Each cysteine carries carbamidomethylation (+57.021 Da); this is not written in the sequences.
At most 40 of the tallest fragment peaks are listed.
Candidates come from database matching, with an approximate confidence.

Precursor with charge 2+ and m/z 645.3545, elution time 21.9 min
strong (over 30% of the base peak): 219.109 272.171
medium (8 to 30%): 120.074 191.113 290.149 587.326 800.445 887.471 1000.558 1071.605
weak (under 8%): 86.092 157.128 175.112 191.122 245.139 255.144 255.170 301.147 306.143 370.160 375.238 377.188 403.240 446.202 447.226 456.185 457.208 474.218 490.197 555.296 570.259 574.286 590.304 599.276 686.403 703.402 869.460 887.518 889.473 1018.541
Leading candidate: FAAISNVSLDPR [firm, 99%]
Elemental formula: C57H92N16O18
Calculated mass: 1288.6776 Da
Matched intensity: 74%
Backbone bonds with an ion: 8 of 11
Protein match: Ectonucleoside triphosphate diphosphohydrolase 3 (ENTPD3_1, A0A922IME3)
Neutral mass: 1288.694 Da
Stretches of unproven order: F1-A2, S8-D10
Matched peaks:
175.11: y1+
272.17: y2+
587.33: y5+
686.40: y6+
800.45: y7+
887.47: y8+
1000.56: y9+
1071.61: y10+
219.11: b2+
290.15: b3+
403.24: b4+
703.40: b7+
1018.54: b10+
255.14: y2-NH3+
370.16: y3-NH3+
869.46: y8-H2O+
191.12: a2+

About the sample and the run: This sample is of Schistosoma haematobium origin. Sample conditions: run type: fraction series; strain: Egyptian strain; extract: OFFGEL fraction, trypsin digest; fraction: 9. For digestion, trypsin was used. MS used: TripleTOF 5600.